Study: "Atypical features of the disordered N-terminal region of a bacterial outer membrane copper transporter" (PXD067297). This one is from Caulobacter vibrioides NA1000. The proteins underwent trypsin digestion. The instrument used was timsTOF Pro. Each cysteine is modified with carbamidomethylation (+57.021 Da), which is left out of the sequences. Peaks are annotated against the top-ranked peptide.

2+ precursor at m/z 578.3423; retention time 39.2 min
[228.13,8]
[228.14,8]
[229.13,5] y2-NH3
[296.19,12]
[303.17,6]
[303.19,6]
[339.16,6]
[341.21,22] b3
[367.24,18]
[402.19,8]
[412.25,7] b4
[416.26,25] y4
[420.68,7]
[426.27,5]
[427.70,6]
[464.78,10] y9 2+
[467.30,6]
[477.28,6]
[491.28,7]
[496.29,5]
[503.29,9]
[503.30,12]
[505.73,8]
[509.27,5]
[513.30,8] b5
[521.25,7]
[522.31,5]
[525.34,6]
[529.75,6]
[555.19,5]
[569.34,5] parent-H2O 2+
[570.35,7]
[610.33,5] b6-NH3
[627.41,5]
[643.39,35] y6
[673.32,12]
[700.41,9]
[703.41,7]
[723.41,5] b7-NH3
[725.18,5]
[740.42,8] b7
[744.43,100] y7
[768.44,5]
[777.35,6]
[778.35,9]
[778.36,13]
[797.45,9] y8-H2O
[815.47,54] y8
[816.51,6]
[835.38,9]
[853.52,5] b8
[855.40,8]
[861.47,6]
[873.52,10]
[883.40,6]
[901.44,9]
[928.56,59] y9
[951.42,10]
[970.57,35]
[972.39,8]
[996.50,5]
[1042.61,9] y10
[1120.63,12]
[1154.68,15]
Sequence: LNLATNLIGAR
Match probability: 99%
Other contenders: nothing close
Modified residues: none
Theoretical neutral mass: 1154.6772 Da
Error: -6.1 ppm
Matched intensity: 49%
Bond coverage: 7 of 10
Protein: Heme:hemopexin-binding protein (CCNA_00639, A0A0H3C583)
Taxon: Caulobacter vibrioides
Order not shown by the fragments: N6-L7, G9-R11